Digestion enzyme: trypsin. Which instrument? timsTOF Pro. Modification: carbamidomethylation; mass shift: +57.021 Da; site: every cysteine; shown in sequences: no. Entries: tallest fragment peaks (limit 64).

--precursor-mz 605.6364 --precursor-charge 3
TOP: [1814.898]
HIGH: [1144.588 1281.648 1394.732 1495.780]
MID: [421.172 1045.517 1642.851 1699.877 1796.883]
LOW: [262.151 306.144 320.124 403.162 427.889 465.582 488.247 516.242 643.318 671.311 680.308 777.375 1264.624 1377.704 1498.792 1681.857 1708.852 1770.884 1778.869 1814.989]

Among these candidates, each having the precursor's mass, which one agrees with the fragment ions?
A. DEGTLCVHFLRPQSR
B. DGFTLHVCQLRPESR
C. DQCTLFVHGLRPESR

B
b and y ion matches: 3 for A, 13 for B and 4 for C.

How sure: 99%
Fragment assignments: 262.151 y_2, 488.247 y_4, 1045.517 y_8, 1144.588 y_9, 1281.648 y_10, 1394.732 y_11, 1495.780 y_12, 1642.851 y_13, 1699.877 y_14, 320.124 b_3, 421.172 b_4, 671.311 b_6, 777.375 b_13^2+, 1264.624 y_10-NH3, 1377.704 y_11-NH3, 1681.857 y_14-H2O, 403.162 b_4-H2O, 516.242 b_5-H2O, 643.318 a_6, 1814.898 p, 306.144 internal-GFT